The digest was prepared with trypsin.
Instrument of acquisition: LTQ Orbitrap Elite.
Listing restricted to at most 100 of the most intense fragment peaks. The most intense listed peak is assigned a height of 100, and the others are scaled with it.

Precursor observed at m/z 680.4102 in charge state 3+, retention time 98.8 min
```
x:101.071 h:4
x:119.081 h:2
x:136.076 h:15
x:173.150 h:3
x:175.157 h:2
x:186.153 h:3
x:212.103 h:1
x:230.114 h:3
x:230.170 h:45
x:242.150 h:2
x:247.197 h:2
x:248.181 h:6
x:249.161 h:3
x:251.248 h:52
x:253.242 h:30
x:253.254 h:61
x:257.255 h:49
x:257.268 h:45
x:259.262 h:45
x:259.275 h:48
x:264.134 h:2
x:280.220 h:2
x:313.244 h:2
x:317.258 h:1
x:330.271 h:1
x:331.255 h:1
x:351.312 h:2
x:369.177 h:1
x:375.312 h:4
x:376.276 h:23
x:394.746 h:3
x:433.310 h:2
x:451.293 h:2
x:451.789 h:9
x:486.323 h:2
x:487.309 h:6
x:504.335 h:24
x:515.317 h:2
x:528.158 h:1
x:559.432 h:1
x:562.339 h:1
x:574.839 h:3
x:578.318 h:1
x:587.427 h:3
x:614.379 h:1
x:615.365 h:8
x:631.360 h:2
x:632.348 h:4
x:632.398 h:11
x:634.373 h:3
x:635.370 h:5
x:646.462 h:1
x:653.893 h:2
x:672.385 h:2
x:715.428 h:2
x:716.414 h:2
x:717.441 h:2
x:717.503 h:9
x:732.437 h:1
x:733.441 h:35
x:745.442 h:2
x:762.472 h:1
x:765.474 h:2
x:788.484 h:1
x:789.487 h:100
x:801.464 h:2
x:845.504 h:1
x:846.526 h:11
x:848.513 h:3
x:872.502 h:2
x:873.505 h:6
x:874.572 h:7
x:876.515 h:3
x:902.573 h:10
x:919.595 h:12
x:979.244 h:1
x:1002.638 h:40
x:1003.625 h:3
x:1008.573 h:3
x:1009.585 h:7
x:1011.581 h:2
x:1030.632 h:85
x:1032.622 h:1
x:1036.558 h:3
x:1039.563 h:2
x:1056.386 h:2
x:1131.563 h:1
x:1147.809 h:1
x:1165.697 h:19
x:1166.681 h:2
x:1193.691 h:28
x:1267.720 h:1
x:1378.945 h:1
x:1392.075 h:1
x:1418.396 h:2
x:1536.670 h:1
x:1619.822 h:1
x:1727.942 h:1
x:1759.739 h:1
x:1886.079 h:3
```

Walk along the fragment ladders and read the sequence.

From precursor m/z 680.4102 and charge 3+, the neutral mass comes to 2038.209 Da.

Stepping through the y ions from the C-terminus, beginning from water plus a proton (19.018):
y1 376.276: +357.258 = K(+229.16)
y2 504.335: +128.059 = Q
y3 632.398: +128.063 = Q
y4 733.441: +101.043 = T
y5 846.526: +113.085 = L/I
y6 1009.585: +163.059 = Y
Subtract the last y ion from the whole peptide (MH+): 1029.63 = an unassigned stretch

In the b series, reading runs from the N-terminus and begins at a proton (1.007):
b1 587.427: +586.420 = K(+229.16) with the terminal +229.16
b3 789.487: +202.060 = a gap, perhaps A + M, or D + S
b4 902.573: +113.086 = L/I
b5 1030.632: +128.059 = Q
b6 1193.691: +163.059 = Y

Reading, N- to C-terminus: [+229.1629]-K[+229.1629]<202.060>LQYLTQQK[+229.1629] (unresolved stretches are given as masses). L stands for leucine or isoleucine, which have the same mass.

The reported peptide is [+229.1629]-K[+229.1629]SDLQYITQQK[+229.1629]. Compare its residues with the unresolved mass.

SD accounts for the 202.060 gap (calc. 202.059).
Peptide mass: 2038.203 Da (calculated).

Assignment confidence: secure, 99%
Explained peaks:
- 101.07: Q immonium
- 136.08: Y immonium
- 230.17: intact tag
- 376.28: y1
- 451.79: b4²⁺
- 486.32: y2-H2O
- 487.31: y2-NH3
- 504.34: y2
- 559.43: a1
- 587.43: b1
- 614.38: y3-H2O
- 615.37: y3-NH3
- 632.40: y3
- 646.46: a2
- 653.89: b7²⁺
- 715.43: y4-H2O
- 716.41: y4-NH3
- 733.44: y4
- 789.49: b3
- 846.53: y5
- 874.57: a4
- 902.57: b4
- 1002.64: a5
- 1009.59: y6
- 1030.63: b5
- 1165.70: a6
- 1193.69: b6